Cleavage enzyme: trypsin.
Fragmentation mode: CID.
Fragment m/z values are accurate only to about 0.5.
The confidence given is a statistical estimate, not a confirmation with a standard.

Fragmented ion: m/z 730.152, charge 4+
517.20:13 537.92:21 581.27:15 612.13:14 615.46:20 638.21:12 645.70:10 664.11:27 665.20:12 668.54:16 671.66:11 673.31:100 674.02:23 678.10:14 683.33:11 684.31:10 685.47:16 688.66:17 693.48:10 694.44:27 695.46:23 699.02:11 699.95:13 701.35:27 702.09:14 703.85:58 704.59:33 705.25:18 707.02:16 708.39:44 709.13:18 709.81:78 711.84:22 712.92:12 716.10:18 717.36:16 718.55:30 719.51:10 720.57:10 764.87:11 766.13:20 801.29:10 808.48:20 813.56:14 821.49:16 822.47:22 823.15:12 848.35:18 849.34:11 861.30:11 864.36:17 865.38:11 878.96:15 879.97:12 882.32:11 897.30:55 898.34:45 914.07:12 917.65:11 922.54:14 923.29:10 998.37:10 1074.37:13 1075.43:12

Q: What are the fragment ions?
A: 517.20 [y4] | 615.46 [b10 2+ or b16 3+] | 694.44 [y12 2+] | 717.36 [y6] | 766.13 [b13 2+] | 822.47 [b14 2+ or y21 3+] | 864.36 [y7] | 865.38 [y7 M+1] | 878.96 [b15 2+] | 897.30 [y23 3+] | 922.54 [b16 2+]

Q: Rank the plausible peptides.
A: DIPKRPFSQC[Carbamidomethyl]LSTIISPLFAELKEK
Est. probability: 99%

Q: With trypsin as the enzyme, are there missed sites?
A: Cleavage was missed after K4 and K23, for a total of 2.

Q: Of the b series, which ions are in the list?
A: b13, b15 and b16.

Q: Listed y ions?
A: y4, y6, y7, y12 and y23.